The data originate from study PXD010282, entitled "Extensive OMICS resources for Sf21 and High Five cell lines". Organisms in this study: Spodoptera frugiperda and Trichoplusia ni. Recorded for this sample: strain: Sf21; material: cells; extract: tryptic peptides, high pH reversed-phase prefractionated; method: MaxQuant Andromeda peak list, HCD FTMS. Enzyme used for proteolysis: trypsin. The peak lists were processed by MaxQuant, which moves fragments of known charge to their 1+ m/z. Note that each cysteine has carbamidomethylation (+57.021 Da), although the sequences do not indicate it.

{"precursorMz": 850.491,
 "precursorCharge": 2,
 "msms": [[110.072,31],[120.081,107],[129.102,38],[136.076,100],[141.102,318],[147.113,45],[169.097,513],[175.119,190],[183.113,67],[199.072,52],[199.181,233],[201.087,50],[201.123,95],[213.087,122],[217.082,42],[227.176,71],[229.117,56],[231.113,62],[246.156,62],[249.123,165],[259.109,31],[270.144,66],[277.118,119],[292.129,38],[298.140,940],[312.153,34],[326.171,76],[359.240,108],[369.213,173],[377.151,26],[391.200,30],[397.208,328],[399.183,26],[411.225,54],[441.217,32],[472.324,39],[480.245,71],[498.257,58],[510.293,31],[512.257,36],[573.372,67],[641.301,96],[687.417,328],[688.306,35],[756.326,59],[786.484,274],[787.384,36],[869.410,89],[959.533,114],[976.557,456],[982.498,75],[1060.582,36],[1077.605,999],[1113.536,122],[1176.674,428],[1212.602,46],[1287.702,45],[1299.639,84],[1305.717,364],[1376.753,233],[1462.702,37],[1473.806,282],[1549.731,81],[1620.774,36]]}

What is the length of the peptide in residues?
Number of residues: 15.

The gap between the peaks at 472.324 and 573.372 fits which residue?
A gap of 101.048 fits threonine (T), residue mass 101.048.

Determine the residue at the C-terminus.
Arginine, symbol R.

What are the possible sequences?
- LLPAEVTW[Trp->Kynurenin]VNTILAR (confidence 90%)

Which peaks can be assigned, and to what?
141.102 int(PA-28); 169.097 int(PA); 175.119 y1; 183.113 int(VT-18); 199.181 a2; 201.087 int(AE); 201.123 int(VT); 227.176 b2; 229.117 int(EV); 246.156 y2; 292.129 int(TW[Trp->Kynurenin]); 298.140 int(PAE); 359.240 y3; 391.200 int(VTW[Trp->Kynurenin]); 397.208 int(PAEV); 411.225 int(LPAE); 472.324 y4; 498.257 int(PAEVT); 573.372 y5; 687.417 y6; 786.484 y7; 959.533 y8-17; 976.557 y8; 1060.582 y9-17; 1077.605 y9; 1176.674 y10; 1287.702 y11-18; 1305.717 y11; 1376.753 y12; 1473.806 y13

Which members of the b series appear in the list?
b2.

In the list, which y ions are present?
y1, y2, y3, y4, y5, y6, y7, y8, y9, y10, y11, y12 and y13.

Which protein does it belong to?
Testis-expressed protein 2 isoform X1 (LOC118264196, A0A9R0E8R1, Spodoptera frugiperda), residues 809 to 823; the same sequence is also encoded elsewhere (other genes: 1).

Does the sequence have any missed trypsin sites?
It has none.